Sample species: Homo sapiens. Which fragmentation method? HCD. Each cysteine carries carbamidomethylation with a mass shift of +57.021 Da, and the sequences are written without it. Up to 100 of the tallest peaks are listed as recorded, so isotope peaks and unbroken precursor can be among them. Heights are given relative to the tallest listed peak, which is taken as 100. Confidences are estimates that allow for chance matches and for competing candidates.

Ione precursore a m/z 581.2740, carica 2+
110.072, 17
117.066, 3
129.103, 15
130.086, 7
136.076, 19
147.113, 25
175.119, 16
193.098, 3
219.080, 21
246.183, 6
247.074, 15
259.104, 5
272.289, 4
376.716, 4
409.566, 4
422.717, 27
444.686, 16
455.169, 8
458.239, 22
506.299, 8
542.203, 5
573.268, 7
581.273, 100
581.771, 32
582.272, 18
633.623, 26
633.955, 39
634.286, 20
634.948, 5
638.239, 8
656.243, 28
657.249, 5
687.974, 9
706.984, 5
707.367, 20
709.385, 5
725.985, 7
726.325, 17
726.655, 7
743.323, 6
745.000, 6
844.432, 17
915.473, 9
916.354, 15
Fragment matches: 147.113 y1 | 246.183 y2 | 506.299 y4 | 707.367 y6 | 844.432 y7 | 422.717 y7 2+ | 915.473 y8 | 458.239 y8 2+ | 247.074 b2 | 455.169 b4 | 542.203 b5 | 656.243 b6 | 916.354 b8 | 129.103 y1-H2O | 130.086 y1-NH3 | 638.239 b6-H2O | 219.080 a2 | 581.273 p 2+ | 110.072 Imm-H | 136.076 Imm-Y | 581.771 p 2+ isotope | 582.272 p 2+ 2nd isotope | 657.249 b6 isotope
Sequence: DMAHSNPYVK, 99%
Molecular formula: C50H76N14O16S
Calculated monoisotopic mass: 1160.5284 Da
Error: +4.3 ppm
Share of listed intensity explained: 68%
Precursor neutral mass: 1160.533 Da
Stretches of unproven order: D1-M2, P7-Y8